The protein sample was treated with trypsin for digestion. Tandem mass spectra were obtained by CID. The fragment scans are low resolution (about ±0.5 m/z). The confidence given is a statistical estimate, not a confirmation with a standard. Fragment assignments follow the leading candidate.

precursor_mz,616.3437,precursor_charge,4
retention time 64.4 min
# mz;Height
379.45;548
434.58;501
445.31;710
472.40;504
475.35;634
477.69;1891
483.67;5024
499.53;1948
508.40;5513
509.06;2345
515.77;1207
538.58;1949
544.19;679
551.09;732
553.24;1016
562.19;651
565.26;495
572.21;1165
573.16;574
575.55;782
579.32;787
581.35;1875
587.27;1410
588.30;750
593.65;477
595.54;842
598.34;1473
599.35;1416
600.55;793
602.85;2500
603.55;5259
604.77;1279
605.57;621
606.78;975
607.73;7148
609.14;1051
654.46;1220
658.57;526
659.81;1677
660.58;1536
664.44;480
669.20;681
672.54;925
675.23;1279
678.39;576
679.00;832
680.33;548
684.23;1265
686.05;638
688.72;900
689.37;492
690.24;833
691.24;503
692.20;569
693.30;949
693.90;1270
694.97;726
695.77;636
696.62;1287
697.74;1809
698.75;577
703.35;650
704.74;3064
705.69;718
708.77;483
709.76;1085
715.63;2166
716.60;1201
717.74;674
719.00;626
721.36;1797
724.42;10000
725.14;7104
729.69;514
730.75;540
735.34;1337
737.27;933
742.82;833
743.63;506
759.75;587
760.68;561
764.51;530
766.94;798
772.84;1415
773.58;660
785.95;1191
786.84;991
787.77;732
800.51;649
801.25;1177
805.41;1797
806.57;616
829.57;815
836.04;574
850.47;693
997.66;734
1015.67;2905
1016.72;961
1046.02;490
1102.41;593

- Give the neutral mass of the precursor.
  Evaluating 4 × (m/z − 1.00728) gives 2461.346 Da.

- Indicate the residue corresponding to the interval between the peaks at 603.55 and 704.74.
  Observed difference: 101.19. Matching residue: threonine (T). Residue mass: 101.05.

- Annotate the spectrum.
  379.45 [b(3)+], 472.40 [y(4)+], 483.67 [b(12)+++], 508.40 [y(9)++], 538.58 [b(9)++], 587.27 [b(15)+++ or b(5)-NH3+], 602.85 [b(10)++], 603.55 [y(5)+], 659.81 [b(11)++], 704.74 [y(6)+], 705.69 [y(6)+ iso1], 715.63 [b(12)-H2O++], 724.42 [b(12)++], 800.51 [b(7)-H2O+], 805.41 [y(7)+], 806.57 [y(7)+ iso1], 829.57 [b(14)++], 997.66 [y(9)-H2O+], 1015.67 [y(9)+], 1016.72 [y(9)+ iso1]

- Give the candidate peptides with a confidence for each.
  KIHPQLTAWENEPLTTMVIIK, high, 99%

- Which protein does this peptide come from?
  3-hydroxyisobutyryl-CoA hydrolase, mitochondrial (CGI_10005358, K1Q5T4), residues 99 to 119; it is shared, with other genes numbering 5.

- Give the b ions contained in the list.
  b3, b9, b10, b11, b12 and b14.